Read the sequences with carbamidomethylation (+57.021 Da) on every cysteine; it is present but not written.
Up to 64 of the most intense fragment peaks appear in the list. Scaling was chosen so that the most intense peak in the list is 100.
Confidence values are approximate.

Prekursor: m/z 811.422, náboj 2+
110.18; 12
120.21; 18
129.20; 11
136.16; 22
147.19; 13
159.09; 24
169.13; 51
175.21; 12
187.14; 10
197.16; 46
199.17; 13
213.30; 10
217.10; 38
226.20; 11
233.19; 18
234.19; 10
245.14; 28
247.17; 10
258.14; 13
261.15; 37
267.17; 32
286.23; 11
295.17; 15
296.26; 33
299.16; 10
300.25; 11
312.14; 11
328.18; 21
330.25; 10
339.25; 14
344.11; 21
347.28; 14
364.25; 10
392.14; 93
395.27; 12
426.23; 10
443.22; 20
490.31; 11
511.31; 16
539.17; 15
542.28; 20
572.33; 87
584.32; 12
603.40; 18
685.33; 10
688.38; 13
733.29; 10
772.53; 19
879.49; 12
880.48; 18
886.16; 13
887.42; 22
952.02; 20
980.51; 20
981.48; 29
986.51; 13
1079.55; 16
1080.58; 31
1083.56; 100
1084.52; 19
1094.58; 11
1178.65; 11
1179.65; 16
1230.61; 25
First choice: M(ox)LMFPVDSLPQLSK (leaning) / MLM(ox)FPVDSLPQLSK (doubtful) / M(ox)LMFPVSDLPQLSK (doubtful)
Measured neutral mass: 1620.829 Da
Fragment matches under the best match:
imm F	120.21
y1	147.19
y2-NH3	217.10
a2	233.19
b2	261.15
y3	347.28
a3	364.25
b3	392.14
a4	511.31
b4	539.17
y10^2	542.28
y5	572.33
y6	685.33
y7	772.53
y8	887.42
y9	986.51
y10	1083.56
y10 13C	1084.52
y11	1230.61

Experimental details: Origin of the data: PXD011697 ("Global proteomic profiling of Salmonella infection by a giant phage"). The sample derives from Salmonella phage SPN3US. Sample details: material: cells; medium: M9CA medium with glucose. Proteins were subjected to digestion with trypsin. Acquired on Orbitrap Fusion Lumos. Fragment m/z values are accurate only to about 0.5.